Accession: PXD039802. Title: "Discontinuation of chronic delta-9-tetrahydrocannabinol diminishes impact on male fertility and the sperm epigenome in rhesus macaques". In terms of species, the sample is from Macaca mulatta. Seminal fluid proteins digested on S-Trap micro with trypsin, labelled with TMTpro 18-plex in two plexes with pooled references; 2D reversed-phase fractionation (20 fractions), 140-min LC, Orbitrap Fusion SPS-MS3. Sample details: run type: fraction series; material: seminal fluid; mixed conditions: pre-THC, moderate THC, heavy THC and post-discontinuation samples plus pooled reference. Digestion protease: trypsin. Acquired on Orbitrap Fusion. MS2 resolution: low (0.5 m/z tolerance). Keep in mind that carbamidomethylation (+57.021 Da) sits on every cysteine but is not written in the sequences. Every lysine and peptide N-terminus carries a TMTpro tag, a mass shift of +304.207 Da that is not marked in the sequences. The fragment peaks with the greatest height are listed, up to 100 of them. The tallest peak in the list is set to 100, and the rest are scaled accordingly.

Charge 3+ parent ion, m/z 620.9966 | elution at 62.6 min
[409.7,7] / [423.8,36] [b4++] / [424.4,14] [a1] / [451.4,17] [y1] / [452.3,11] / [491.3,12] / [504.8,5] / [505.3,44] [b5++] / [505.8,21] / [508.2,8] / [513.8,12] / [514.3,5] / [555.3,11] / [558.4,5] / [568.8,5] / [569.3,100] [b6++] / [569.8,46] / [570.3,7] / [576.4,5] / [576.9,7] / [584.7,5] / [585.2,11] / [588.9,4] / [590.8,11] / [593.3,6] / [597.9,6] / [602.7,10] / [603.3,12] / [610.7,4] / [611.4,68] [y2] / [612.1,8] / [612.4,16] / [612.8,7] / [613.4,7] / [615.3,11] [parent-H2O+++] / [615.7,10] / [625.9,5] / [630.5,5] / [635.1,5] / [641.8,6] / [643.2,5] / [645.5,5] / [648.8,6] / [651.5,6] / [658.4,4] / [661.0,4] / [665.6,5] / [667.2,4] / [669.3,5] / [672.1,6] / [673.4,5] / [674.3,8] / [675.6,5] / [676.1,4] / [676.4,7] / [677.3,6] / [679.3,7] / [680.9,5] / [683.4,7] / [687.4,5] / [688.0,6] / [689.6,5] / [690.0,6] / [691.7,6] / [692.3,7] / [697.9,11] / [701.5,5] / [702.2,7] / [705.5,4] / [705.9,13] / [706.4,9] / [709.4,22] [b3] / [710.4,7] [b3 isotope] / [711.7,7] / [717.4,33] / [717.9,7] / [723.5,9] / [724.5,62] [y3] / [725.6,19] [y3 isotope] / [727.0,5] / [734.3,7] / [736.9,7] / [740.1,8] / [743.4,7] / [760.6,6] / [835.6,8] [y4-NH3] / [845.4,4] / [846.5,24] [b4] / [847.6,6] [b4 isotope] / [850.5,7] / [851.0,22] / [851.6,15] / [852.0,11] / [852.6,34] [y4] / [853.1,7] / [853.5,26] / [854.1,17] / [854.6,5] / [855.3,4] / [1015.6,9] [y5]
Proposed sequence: FPCHYQICK - confident
Modified residues: only the fixed ones | Monoisotopic mass: 1859.9672 Da | Bond coverage: 6 of 8